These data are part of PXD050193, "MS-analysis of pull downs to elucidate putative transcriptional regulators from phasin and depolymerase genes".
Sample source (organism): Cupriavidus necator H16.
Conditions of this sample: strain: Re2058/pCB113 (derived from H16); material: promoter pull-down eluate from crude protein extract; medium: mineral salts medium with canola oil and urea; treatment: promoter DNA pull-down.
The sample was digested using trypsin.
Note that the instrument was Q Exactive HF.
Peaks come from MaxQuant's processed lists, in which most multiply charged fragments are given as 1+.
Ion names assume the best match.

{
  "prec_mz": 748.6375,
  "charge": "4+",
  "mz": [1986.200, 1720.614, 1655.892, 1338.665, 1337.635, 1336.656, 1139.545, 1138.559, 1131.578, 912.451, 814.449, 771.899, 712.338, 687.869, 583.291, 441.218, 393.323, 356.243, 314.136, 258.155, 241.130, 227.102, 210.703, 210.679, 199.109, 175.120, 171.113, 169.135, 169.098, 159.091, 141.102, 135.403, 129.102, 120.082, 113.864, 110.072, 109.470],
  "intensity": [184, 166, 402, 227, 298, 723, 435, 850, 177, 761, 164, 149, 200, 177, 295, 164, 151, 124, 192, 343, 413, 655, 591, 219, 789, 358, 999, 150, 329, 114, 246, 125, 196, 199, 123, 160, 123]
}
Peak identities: 175.120 y1 +R, 441.218 y3 +HE, 583.291 y5 +AA, 712.338 y6 +E, 912.451 y8 +SL, 1138.559 y10 +PE, 1336.656 y12 +PT, 258.155 b2 +TR, 687.869 b13++, 771.899 b15++ +PA, 1655.892 b16 +I, 241.130 b2-NH3, 1131.578 b11-NH3, 141.102 internal PA-CO, 169.098 internal PA, 171.113 internal AV, 199.109 internal PT, 227.102 internal PE, 314.136 internal PES, 110.072 imm(H)
Peptide: TRPSPDRPAAVPEPAIPTPESLEAAHER, fairly confident
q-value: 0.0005; Protein match: Transcriptional regulator, Fur-family (H16_A0196, Q0KF73); Protein positions: 2-29; Species: Cupriavidus necator; Precursor neutral mass: 2990.521 Da